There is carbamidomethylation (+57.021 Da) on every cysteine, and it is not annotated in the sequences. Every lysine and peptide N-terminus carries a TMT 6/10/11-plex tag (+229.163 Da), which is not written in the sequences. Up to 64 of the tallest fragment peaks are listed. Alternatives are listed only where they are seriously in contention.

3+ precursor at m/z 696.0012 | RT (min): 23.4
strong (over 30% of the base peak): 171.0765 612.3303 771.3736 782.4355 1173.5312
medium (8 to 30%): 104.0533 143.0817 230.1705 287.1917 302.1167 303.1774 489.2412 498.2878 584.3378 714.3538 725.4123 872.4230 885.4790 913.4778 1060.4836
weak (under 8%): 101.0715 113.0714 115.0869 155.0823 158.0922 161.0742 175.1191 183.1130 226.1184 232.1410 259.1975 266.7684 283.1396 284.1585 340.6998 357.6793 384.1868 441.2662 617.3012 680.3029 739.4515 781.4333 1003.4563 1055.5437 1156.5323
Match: GPGGNIGMP[Oxidation]GMTGPQGEAGR
Conf.: strong
Next best: GPGGNIGMPGM[Oxidation]TGPQGEAGR, very weak
The site of the modification is ambiguous.
PTMs: oxidation on P9
Elemental formula: C82[13C]4H141N26[15N]O29S2
Calculated monoisotopic mass: 2084.9934 Da
Matched intensity: 94%
Protein: Collagen alpha-2(I) chain isoform X1 (col1a2, Q6IQX2)
Protein positions: 897-916
Precursor neutral mass: 2084.982 Da
Order taken from the database: P2-G3, G16-E17
Peak assignments (first sequence):
Q immonium: 101.0715
M immonium: 104.0533
internal-P[Oxidation]G-CO: 143.0817
internal-PG: 155.0823
y1-NH3: 158.0922
internal-P[Oxidation]G: 171.0765
y1: 175.1191
internal-PQ: 226.1184
whole tag: 230.1705
y2: 232.1410
a1: 259.1975
internal-GPQ: 283.1396
b1: 287.1917
internal-GMP[Oxidation]: 302.1167
y3: 303.1774
y7^2: 357.6793
internal-TGPQ: 384.1868
b3: 441.2662
y5: 489.2412
b4: 498.2878
a5: 584.3378
b5: 612.3303
y6: 617.3012
y7: 714.3538
b6: 725.4123
y8: 771.3736
b7: 782.4355
y9: 872.4230
a8: 885.4790
b8: 913.4778
y10: 1003.4563
y11: 1060.4836
y12: 1173.5312

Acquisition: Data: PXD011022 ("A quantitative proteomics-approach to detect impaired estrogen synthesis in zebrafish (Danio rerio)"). In terms of species, the sample is from Danio rerio. Conditions of this sample: material: testis; time: 21 days exposure. Enzyme: trypsin. MS/MS acquired on Q Exactive.